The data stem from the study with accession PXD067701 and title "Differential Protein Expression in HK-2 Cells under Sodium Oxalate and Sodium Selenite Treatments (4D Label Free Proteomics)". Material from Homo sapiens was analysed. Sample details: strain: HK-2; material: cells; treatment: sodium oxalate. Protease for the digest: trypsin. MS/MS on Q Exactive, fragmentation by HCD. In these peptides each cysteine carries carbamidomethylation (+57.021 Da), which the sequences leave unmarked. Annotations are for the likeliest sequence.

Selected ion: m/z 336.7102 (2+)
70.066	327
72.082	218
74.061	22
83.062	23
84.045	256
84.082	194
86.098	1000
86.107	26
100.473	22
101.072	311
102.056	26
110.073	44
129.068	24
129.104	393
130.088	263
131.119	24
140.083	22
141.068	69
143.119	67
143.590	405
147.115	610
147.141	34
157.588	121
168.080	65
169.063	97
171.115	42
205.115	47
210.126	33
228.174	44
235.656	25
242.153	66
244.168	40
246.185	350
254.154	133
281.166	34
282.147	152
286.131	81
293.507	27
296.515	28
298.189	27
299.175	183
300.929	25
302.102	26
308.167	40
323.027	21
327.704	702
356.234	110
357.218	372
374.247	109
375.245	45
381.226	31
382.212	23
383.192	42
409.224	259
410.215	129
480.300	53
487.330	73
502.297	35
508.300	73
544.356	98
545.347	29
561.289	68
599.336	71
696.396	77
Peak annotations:
- 147.115: y_1 +K
- 246.185: y_2 +V
- 374.247: y_3 +Q
- 544.356: y_5 +LG
- 129.068: b_2 +GA
- 242.153: b_3 +L
- 299.175: b_4 +G
- 129.104: y_1-H2O
- 130.088: y_1-NH3
- 228.174: y_2-H2O
- 356.234: y_3-H2O
- 357.218: y_3-NH3
- 281.166: b_4-H2O
- 409.224: b_5-H2O
- 508.300: b_6-H2O
- 101.072: a_2
- 327.704: precursor-H2O^2+
- 143.119: int LG-CO
- 171.115: int LG
- 72.082: immonium V
- 84.045: immonium Q-NH3
- 84.082: immonium K-NH3
- 86.098: immonium L/I
Assignment: GALGQVK (confidence 95%)
Elemental formula: C29H53N9O9
Precursor mass error: +13.7 ppm
Backbone bonds with an ion: 5 of 6
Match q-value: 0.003
Taxon: Homo sapiens
Precursor neutral mass: 671.406 Da
Residues whose order the peaks leave open: G1-A2